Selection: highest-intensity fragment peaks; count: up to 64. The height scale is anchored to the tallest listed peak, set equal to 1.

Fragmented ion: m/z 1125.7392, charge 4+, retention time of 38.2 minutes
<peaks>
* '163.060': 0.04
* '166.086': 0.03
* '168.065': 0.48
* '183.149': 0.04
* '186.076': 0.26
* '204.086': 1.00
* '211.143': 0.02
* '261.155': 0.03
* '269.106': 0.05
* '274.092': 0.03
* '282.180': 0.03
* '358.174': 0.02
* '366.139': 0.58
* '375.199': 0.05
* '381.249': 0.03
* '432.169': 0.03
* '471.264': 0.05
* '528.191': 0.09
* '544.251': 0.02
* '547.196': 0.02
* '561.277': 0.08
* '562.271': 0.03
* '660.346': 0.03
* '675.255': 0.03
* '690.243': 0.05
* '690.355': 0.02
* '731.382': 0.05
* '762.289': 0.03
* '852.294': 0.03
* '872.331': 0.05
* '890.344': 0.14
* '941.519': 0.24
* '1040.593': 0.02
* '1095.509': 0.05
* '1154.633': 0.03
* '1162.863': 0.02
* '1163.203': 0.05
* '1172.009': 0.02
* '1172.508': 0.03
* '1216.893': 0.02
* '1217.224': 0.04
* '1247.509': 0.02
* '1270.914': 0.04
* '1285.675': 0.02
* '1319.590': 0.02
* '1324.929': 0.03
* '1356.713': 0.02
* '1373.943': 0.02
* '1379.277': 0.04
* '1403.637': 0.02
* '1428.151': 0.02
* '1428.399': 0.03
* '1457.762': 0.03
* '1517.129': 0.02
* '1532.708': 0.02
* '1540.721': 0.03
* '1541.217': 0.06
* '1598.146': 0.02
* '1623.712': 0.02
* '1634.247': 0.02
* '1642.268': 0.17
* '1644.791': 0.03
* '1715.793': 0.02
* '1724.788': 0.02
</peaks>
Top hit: MHYDQSQPPYYNVTAMNVPIAVWNGGK, glycosylated (about 1419 Da of glycan, composition uncertain)
P(correct): 90%
Measured neutral mass: 4498.928 Da
Identified fragments: HexNAc-2H2O (168.065), internal-PI-CO (183.149), HexNAc-H2O (186.076), HexNAc (204.086), internal-PI (211.143), y(3) (261.155), b(2) (269.106), internal-PIA (282.180), y(4)-NH3 (358.174), HexHexNAc (366.139), y(4) (375.199), internal-VPIA (381.249), b(3) (432.169), y(9)++ (471.264), Hex2HexNAc (528.191), y(5)-NH3 (544.251), b(4) (547.196), y(5) (561.277), y(6) (660.346), b(5) (675.255), y(7) (731.382), b(6) (762.289), b(7)-H2O (872.331), b(7) (890.344), y(9) (941.519), y(10) (1040.593), y(11) (1154.633), Y2+++ (1162.863), Y2+++ 13C (1163.203), Y3+++ (1216.893), Y3+++ 13C (1217.224), b(10) (1247.509), Y4+++ (1270.914), y(12) (1285.675), Y5+++ (1324.929), y(13) (1356.713), y(14) (1457.762), Y0++ (1540.721), Y0++ 13C (1541.217), Y1++ (1642.268)

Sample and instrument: Tissue samples come in paired C and N pieces from nine donors (G2–G10), possibly cancer and adjacent normal tissue. Plasma and RB samples were processed in triplicate with additional pretreatment variants (SMSC, RPR). Digestion was done with trypsin. Spectra were acquired by HCD fragmentation.